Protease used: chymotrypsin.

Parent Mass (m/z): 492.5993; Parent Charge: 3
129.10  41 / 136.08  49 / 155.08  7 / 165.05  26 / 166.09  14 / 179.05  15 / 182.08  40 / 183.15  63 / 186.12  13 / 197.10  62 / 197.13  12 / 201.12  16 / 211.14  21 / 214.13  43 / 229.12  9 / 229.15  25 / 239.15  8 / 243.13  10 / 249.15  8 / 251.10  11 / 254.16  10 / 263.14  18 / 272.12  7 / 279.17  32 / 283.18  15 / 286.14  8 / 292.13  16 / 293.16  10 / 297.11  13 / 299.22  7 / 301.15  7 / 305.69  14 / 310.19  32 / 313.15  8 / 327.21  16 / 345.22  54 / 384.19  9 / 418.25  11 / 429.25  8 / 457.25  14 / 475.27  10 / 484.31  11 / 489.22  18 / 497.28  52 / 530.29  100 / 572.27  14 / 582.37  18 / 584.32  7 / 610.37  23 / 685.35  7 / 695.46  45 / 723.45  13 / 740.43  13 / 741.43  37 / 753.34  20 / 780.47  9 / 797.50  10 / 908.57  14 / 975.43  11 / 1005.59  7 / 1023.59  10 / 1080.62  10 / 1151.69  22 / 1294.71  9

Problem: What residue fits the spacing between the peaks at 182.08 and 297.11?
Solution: The two peaks differ by 115.03; this matches aspartate (D), residue mass 115.03.

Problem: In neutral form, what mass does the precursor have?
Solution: The neutral mass is 1474.776 Da, from (m/z − 1.00728) × 3.

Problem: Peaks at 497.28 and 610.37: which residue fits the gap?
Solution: The interval measures 113.09 and matches leucine or isoleucine (L/I), residue mass 113.08.

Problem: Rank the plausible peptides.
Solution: RPKDLLGKDGVDY (99%)

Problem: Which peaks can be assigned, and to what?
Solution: {"136.08": "immonium Y", "182.08": "y1+", "249.15": "b4++", "254.16": "b2+", "272.12": "internal-DGV", "297.11": "y2+", "301.15": "internal-GKD", "305.69": "b5++", "497.28": "b4+", "582.37": "a5+", "610.37": "b5+", "695.46": "a6+", "723.45": "b6+", "753.34": "y7+", "780.47": "b7+", "908.57": "b8+", "1005.59": "b9-H2O+", "1023.59": "b9+", "1080.62": "b10+", "1294.71": "b12+"}

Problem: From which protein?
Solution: Replication factor C subunit 3 (rfc-3, Q18547), residues 9 to 21.

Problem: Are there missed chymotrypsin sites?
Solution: Total missed: 2 (after L5 and L6).